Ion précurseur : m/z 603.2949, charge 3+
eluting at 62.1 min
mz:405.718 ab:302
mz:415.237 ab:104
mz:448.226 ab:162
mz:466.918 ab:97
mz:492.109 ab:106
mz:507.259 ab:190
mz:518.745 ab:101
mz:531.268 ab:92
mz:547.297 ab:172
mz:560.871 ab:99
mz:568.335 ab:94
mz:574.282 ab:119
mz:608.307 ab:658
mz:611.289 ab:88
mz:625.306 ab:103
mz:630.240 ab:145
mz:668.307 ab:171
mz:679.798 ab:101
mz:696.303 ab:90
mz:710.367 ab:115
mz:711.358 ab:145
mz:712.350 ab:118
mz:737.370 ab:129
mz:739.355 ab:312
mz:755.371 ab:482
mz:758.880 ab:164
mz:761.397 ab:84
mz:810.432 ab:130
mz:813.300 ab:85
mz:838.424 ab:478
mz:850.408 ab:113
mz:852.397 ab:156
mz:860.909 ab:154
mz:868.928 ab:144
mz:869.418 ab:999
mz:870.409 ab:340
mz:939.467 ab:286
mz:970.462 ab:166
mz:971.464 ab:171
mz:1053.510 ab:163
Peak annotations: 507.259 is y_4 | 518.745 is b_10-NH3²⁺ | 547.297 is PHVNV internal | 608.307 is y_5 | 625.306 is b_6 | 710.367 is y_12²⁺ | 711.358 is a_7 | 737.370 is y_6-H2O | 739.355 is b_7 | 755.371 is y_6 | 758.880 is y_13²⁺ | 810.432 is a_8 | 838.424 is b_8 | 852.397 is y_7-NH3 | 868.928 is y_15²⁺ | 869.418 is y_7 | 939.467 is b_9 | 970.462 is y_8 | 971.464 is y_8 isotope | 1053.510 is b_10
Candidate peptides:
1) AGYPHVNVTNFTSSWK - very strong
Mods: none | Formula: C83H118N22O24 | Mass error: -3.3 ppm | Explained intensity: 66% | Cleavages seen: 10 of 15 | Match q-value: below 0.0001 | Specificity: one end was not made by the enzyme | Residues the ladder does not order: G2-Y3, H5-V6, S13-K16

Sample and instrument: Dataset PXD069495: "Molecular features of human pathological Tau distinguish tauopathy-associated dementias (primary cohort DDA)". The sample was taken from Homo sapiens. Enzyme used for proteolysis: trypsin. Measurements were performed with timsTOF Pro as the instrument.